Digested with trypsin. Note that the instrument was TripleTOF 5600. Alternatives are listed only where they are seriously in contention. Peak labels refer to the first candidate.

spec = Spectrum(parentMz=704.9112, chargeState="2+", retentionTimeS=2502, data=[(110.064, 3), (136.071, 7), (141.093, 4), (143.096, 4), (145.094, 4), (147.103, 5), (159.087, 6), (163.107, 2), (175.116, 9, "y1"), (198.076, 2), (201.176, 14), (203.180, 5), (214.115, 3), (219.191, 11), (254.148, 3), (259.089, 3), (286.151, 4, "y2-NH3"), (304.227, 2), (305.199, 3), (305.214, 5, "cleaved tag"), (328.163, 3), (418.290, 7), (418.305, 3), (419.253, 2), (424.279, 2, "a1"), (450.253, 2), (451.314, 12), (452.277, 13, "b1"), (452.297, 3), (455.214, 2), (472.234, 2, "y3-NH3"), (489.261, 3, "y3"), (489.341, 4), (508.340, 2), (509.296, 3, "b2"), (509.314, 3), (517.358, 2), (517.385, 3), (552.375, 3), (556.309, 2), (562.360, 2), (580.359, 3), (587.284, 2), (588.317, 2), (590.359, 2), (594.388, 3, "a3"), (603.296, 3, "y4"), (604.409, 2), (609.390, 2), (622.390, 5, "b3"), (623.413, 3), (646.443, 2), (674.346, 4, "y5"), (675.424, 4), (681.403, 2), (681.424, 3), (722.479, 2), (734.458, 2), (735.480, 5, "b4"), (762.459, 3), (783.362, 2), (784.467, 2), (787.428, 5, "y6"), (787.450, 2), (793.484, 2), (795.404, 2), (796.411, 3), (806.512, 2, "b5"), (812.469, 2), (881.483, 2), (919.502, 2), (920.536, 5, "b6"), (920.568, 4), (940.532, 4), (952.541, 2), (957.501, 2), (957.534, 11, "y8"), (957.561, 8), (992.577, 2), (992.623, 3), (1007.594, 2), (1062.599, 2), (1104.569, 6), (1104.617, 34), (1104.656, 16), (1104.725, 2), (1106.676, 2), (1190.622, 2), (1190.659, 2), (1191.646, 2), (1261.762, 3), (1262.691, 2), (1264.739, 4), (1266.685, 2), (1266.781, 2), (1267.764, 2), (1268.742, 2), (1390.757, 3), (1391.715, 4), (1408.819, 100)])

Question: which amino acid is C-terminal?
Arginine, i.e. R.

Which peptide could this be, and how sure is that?
(+304.21)-FGLLANWQR
Confidence in the match: 0.99

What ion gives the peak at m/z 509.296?
mz=509.296; ion=b2; description=the first 2 residues (FG), charge 1+